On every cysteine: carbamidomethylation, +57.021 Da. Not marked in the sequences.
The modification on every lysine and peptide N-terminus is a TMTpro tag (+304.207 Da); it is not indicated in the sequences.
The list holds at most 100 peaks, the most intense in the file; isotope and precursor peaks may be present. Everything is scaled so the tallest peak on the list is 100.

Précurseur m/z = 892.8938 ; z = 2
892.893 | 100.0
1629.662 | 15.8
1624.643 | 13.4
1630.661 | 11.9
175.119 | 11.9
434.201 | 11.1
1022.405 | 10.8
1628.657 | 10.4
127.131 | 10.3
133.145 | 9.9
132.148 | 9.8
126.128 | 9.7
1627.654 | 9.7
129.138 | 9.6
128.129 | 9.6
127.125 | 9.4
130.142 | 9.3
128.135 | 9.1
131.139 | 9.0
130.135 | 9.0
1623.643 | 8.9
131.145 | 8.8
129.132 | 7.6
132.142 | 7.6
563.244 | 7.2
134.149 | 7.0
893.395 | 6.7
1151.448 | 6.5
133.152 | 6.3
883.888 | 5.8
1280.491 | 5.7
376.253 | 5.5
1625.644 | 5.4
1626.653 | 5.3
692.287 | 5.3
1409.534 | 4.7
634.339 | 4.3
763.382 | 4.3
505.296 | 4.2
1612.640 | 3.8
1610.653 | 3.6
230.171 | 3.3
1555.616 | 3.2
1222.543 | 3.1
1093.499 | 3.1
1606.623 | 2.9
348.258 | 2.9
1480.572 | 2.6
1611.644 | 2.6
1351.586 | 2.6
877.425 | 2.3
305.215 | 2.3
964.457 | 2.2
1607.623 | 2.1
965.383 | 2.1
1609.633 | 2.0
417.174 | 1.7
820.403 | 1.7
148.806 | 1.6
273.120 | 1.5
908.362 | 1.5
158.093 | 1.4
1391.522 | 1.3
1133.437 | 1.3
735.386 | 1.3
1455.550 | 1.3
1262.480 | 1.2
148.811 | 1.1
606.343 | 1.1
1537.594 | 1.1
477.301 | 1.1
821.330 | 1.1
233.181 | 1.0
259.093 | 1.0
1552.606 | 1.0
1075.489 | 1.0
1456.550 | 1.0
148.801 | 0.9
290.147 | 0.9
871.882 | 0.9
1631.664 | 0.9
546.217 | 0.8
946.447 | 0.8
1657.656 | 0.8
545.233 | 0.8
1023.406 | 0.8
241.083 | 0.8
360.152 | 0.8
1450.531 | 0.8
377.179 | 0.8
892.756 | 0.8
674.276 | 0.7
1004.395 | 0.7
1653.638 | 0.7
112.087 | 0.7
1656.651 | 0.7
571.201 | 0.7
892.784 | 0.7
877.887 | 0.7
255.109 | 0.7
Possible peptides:
- AEEEGGSEEEGSDR (0.99)
Modified residues: only the fixed ones | Chemical formula: C63[13C]7H110N18[15N]2O34 | Theoretical neutral mass: 1783.7669 Da | Error: +3.5 ppm | Backbone bonds with an ion: 13 of 13 | Source protein: Neurofilament medium polypeptide (Nefm, P08553) | Residues: 709-722
Fragment assignments:
892.89	precursor++
175.12	y1
434.20	y4
1022.41	y10
127.13	reporter ion
133.15	reporter ion
132.15	reporter ion
126.13	reporter ion
129.14	reporter ion
128.13	reporter ion
127.13	reporter ion
130.14	reporter ion
128.14	reporter ion
131.14	reporter ion
130.14	reporter ion
131.15	reporter ion
129.13	reporter ion
132.14	reporter ion
563.24	y5
134.15	reporter ion
893.40	precursor++ isotope
1151.45	y11
133.15	reporter ion
883.89	precursor-H2O++
1280.49	y12
376.25	b1
692.29	y6
1409.53	y13
634.34	b3
763.38	b4
505.30	b2
1612.64	b13 2nd isotope
1610.65	b13
1222.54	b9
1093.50	b8
348.26	a1
1611.64	b13 isotope
1351.59	b10
877.43	b6
305.22	intact tag
964.46	b7
965.38	y9
417.17	y4-NH3
820.40	b5
273.12	y2-NH3
908.36	y8
158.09	y1-NH3
1391.52	y13-H2O
1133.44	y11-H2O
735.39	a4
1262.48	y12-H2O
606.34	a3
477.30	a2
821.33	y7
259.09	int. EE
1075.49	b8-H2O
290.15	y2
546.22	y5-NH3
946.45	b7-H2O
545.23	y5-H2O
1023.41	y10 isotope
241.08	int. EE-H2O
360.15	y3-NH3
377.18	y3
674.28	y6-H2O
1004.40	y10-H2O
112.09	R-NH3 immonium

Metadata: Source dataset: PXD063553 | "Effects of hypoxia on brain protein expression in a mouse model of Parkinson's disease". Origin (species): Mus musculus. Conditions of this sample: strain: C57BL/6J; material: substantia nigra; extract: phosphopeptide enrichment (Fe-NTA); method: TMTpro multiplex, Orbitrap LC-MS/MS; mixed conditions: alpha-synuclein monomer or preformed fibril injection, normoxia (21% oxygen) or hypoxia (11% oxygen). The enzyme used for digestion was trypsin. Fragmentation method: HCD.